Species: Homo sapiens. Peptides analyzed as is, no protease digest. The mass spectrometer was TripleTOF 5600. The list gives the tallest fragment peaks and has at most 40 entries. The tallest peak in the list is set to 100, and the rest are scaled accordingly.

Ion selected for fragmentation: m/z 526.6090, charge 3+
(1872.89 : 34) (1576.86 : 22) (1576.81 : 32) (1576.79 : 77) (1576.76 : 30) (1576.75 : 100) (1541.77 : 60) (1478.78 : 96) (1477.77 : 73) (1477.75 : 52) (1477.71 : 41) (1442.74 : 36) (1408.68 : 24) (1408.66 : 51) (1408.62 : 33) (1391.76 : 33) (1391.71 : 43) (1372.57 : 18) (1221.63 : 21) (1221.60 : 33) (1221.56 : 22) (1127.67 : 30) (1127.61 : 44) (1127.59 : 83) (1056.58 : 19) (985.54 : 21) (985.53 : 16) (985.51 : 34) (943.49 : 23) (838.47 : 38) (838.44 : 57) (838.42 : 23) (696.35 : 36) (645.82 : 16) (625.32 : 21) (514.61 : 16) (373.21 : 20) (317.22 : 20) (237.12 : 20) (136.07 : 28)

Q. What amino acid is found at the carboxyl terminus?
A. Threonine (T)

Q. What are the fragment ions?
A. y3 +RPT 373.21, y7 838.44, y8 +F 985.53, y9 +A 1056.58, y10 +A 1127.59, y11++ +Y 645.82, y12 +T 1391.71, y12++ 696.35, y13 +S 1478.78, Y immonium 136.07

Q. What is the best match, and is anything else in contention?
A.
* VSTYAAFVQTHRPT (confident, 99%)

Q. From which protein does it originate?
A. HLA class II histocompatibility antigen, DP alpha 1 chain (HLA-DPA1, P20036), residues 37 to 50.

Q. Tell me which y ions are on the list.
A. y3, y7, y8, y9, y10, y11, y12 and y13.

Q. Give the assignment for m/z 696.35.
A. That peak, m/z 696.35, is y12++: the last 12 residues (TYAAFVQTHRPT), charge 2+.